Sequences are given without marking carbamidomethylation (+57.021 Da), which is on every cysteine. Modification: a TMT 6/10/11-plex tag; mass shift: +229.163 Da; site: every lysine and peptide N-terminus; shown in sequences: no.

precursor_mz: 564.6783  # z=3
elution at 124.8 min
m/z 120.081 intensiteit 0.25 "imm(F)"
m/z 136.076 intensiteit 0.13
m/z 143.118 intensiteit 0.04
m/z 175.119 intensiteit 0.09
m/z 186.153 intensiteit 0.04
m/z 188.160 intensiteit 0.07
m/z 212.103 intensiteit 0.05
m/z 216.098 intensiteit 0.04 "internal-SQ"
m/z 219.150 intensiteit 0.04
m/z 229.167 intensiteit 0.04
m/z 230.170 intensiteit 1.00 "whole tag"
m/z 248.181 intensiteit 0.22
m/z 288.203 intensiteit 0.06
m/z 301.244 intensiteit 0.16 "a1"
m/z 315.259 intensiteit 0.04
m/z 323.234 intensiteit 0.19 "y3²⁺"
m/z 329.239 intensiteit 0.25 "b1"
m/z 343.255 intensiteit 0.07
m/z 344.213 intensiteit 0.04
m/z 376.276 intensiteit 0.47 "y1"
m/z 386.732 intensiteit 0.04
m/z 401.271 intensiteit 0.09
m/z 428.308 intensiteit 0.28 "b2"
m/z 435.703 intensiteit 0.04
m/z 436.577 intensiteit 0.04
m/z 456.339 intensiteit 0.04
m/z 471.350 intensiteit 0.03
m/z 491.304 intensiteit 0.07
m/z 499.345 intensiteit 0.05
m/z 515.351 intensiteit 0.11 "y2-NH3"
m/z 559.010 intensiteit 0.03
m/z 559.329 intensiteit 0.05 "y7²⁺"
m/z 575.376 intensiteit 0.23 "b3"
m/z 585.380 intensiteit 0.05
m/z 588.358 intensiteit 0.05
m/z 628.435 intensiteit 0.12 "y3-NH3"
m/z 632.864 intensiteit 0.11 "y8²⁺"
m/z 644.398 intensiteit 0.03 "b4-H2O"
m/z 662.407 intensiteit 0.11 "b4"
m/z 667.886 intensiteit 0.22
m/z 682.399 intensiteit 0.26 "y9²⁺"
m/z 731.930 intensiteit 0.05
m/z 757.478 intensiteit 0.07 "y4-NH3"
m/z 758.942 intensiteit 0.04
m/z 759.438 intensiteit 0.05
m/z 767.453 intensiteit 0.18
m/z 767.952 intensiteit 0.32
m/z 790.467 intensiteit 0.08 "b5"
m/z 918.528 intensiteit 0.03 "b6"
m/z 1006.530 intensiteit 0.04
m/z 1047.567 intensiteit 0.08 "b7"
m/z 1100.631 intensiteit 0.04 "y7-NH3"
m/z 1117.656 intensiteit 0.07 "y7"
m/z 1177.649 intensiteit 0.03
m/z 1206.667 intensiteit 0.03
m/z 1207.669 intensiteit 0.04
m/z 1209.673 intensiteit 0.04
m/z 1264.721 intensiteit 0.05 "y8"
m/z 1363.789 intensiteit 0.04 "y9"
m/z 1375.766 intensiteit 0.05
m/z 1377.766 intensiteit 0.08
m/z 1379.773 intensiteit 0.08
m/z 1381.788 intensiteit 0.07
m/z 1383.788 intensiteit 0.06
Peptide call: VVFSQQELRK - 99%
PTMs: only the fixed ones | Elemental formula: C71[13C]8H132N18[15N]2O20 | Intensity explained: 59% | Bonds covered: 8 of 9 | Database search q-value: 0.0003 | Organism: Homo sapiens | Neutral mass: 1691.013 Da | Order taken from the database: L8-R9

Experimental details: The sample analysed here came from Homo sapiens. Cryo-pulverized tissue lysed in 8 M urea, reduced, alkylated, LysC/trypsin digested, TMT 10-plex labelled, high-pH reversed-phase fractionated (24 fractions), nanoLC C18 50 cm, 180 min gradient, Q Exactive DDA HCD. Conditions of this sample: material: lung tissue; clinical group: never-smoker lung adenocarcinoma without EGFR or ALK alteration; extract: tryptic peptides, high-pH reversed-phase fraction, global proteome; fraction: 20. Protease used: trypsin. The instrument was Q Exactive, and the fragmentation method was HCD.